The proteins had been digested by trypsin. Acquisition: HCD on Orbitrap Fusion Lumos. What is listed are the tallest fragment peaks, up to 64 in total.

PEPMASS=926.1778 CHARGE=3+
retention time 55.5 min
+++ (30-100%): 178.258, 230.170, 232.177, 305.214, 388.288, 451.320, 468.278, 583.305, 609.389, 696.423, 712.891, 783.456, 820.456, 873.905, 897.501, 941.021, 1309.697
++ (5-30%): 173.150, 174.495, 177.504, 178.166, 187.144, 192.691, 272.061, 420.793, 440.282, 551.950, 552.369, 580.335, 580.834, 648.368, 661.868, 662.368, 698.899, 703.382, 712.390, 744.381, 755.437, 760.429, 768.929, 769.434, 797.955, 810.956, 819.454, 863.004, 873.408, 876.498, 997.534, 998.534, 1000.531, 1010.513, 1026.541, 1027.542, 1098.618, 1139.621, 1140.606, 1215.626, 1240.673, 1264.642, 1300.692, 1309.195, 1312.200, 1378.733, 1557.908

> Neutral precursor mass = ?
Applying (m/z − 1.00728) × 3 yields 2775.512 Da.

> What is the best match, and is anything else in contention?
[TMTpro]-YDSGK[TMTpro]YTLTLENSSGTK[TMTpro]
Confidence in the match: almost certain
Alternative assignments: none found

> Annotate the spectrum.
  451.320 y1
  305.214 intact tag
  696.423 y4
  609.389 y3
  583.305 b2
  897.501 y6
  783.456 y5
  468.278 b1
  769.434 b8(2+) M+1
  819.454 b9(2+)
  580.834 b5(2+) M+1
  552.369 y2
  662.368 b6(2+) M+1
  1240.673 y9
  440.282 a1
  1139.621 y8
  712.390 b7(2+)
  580.335 b5(2+)
  703.382 b7-H2O(2+)
  760.429 b8-NH3(2+)
  768.929 b8(2+)
  661.868 b6(2+)
  1026.541 y7
  997.534 b12(2+)

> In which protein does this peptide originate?
Titin (Ttn, A2ASS6), residues 24795 to 24811; the same sequence is also encoded elsewhere (other genes: 1).